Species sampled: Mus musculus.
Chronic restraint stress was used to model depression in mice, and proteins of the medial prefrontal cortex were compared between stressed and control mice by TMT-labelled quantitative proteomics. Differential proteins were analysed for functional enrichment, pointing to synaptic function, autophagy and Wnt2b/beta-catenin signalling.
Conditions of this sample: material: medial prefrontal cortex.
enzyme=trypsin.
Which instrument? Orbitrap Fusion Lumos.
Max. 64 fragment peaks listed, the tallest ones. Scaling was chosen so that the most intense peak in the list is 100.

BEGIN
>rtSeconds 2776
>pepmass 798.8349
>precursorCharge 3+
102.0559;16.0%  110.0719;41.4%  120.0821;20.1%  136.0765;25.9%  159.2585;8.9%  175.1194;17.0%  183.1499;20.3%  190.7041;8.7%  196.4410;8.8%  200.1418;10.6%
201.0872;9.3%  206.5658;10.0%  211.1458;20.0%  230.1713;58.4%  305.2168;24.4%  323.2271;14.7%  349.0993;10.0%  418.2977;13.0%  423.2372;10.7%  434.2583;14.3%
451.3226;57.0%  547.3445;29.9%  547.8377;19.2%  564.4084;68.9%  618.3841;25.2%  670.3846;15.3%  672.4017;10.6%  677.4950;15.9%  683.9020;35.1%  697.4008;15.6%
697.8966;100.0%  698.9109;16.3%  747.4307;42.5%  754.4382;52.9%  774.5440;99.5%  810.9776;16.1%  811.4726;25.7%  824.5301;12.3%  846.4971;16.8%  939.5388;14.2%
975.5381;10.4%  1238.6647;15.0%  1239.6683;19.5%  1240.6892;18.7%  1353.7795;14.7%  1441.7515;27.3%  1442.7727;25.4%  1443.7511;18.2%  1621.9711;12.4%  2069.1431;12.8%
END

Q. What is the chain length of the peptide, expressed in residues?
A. Number of residues: 13.

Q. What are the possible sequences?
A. (tmtpro)-ELK(tmtpro)DNGELLPILK(tmtpro) [near certain, 99%]

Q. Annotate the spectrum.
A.
mz,ion
102.0559,E immonium
305.2168,whole tag
434.2583,b1
451.3226,y1
547.3445,b2
547.8377,b4(2+)
564.4084,y2
677.4950,y3
697.8966,b7(2+)
754.4382,b8(2+)
774.5440,y4
810.9776,b9(2+)
811.4726,b9(2+) iso1

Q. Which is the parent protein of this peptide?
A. Glutaredoxin-3 (Glrx3, Q9CQM9), residues 322 to 334.

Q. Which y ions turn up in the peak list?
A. y1, y2, y3 and y4.